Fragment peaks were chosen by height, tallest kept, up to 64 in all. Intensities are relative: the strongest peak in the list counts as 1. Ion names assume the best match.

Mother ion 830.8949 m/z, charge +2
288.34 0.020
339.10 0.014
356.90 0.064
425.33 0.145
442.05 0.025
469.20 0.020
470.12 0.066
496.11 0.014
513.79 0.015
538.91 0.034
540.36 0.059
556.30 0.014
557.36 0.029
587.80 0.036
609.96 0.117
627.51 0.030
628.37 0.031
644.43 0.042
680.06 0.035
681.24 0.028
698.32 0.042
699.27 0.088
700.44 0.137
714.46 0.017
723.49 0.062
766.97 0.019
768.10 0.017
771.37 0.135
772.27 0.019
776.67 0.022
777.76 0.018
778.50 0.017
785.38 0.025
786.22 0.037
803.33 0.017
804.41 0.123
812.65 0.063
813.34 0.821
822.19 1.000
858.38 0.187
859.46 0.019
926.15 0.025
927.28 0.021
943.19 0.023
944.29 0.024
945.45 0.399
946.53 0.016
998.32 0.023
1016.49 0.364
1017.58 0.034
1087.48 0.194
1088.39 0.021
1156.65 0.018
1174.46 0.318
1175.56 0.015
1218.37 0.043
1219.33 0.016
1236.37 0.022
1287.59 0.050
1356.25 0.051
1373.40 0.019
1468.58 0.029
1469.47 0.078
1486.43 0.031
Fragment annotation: 288.34 = y2, 425.33 = y3, 540.36 = y4, 700.44 = y5, 771.37 = y6, 858.38 = y7, 945.45 = y8, 1016.49 = y9, 1087.48 = y10, 1174.46 = y11, 587.80 = y11^2, 1287.59 = y12, 644.43 = y12^2, 680.06 = y13^2, 723.49 = y14^2, 470.12 = b5-NH3, 556.30 = b6-H2O, 557.36 = b6-NH3, 628.37 = b7-NH3, 698.32 = b8-H2O, 699.27 = b8-NH3, 785.38 = b9-H2O, 1468.58 = b15-H2O, 822.19 = precursor-H2O^2, 772.27 = y6 M+1, 859.46 = y7 M+1, 946.53 = y8 M+1, 1017.58 = y9 M+1, 1088.39 = y10 M+1, 1175.56 = y11 M+1
Sequence: QSSALSAASSAC(cam)DHIR - very high, 99%
PTMs: carbamidomethylation on C12 | Molecular formula: C65H109N23O26S | Error: +7.1 ppm | Backbone bonds with an ion: 13 of 15 | From protein: Malate dehydrogenase, cytoplasmic (Os10g0478200, Q7XDC8) | Residues: 241-256 | Protein's organism: Oryza sativa

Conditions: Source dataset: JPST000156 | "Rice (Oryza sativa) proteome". The biological source of the sample is Oryza sativa. Shotgun proteogenomics of undifferentiated cultured rice cells to build a proteome database that maps peptides to the rice genome and finds novel gene features. Tryptic digests were analysed unfractionated or after strong cation exchange or isoelectric focusing fractionation. The sample: material: undifferentiated cultured cells; extract: tryptic digest; fraction: IEF fraction 5. Cleaved with trypsin. Instrument for these spectra: LTQ Orbitrap. Fragment masses are of low resolution, good to about 0.5 m/z.